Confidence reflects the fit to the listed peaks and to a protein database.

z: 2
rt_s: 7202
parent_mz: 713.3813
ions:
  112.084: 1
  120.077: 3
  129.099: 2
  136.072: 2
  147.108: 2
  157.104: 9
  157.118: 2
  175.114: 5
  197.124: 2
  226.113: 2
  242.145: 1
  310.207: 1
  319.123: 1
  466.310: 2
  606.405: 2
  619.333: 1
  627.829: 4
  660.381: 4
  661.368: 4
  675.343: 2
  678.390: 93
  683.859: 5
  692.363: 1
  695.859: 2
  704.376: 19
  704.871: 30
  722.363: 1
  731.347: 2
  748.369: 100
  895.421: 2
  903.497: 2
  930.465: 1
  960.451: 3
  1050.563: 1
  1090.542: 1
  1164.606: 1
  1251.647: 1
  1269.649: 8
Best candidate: RPVLPDPQFNSR
Conf.: 99%
Formula: C63H100N20O18
Calculated monoisotopic mass: 1424.7524 Da
Cleavages seen: 7 of 11
Measured neutral mass: 1424.748 Da
Peak assignments:
- y6, 748.369
- b6, 678.390
- precursor-NH3++, 704.871
- precursor-H2O++, 704.376
- y11, 1269.649
- b6-NH3, 661.368
- b6-H2O, 660.381
- y8, 960.451
- b4, 466.310
- y6-NH3, 731.347
- b8, 903.497
- b9, 1050.563
- b11, 1251.647
- b10, 1164.606

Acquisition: Experimental condition: organism: Synechococcus; treatment: cyanophage infection. The enzyme used for digestion was trypsin. Acquisition details: instrument Q Exactive, fragmentation HCD.